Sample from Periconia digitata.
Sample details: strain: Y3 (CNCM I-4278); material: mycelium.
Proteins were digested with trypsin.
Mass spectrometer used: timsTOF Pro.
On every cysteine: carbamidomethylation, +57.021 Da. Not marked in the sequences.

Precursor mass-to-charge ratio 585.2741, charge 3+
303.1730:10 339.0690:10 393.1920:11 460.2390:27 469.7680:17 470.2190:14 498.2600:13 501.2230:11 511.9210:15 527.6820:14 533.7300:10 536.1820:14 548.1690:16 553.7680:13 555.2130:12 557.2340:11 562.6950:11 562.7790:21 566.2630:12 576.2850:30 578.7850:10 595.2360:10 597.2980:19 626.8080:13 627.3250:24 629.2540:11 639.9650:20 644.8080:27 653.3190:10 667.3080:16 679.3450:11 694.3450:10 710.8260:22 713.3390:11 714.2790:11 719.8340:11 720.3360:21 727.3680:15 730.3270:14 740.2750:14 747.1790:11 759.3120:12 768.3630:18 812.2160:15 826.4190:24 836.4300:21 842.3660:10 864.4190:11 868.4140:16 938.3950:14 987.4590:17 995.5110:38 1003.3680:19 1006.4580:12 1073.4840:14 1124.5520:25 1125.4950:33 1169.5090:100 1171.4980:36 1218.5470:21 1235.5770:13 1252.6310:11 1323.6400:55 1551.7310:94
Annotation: 460.2390 y4; 498.2600 y9++; 553.7680 y10-H2O++; 562.7790 y10++; 597.2980 y5; 626.8080 y11++; 653.3190 y12-H2O++; 679.3450 y6-NH3; 710.8260 y13-H2O++; 719.8340 y13++; 759.3120 b7; 995.5110 y9; 1124.5520 y10; 1235.5770 y11-NH3; 1323.6400 y12
Sequence: SDLDAQEGIEVHPDTK, probability 0.90
Mods: none
Chemical formula: C73H116N20O30
Explained intensity: 25%
Bonds covered: 7 of 15
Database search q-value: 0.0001
From protein: Calcium-transporting ATPase (PDIGIT_LOCUS1815, A0A9W4XQC6)
Residues: 1352-1367
Organism: Periconia digitata
Measured neutral mass: 1752.800 Da
Residues whose order the peaks leave open: S1-L3, G8-V11, P13-K16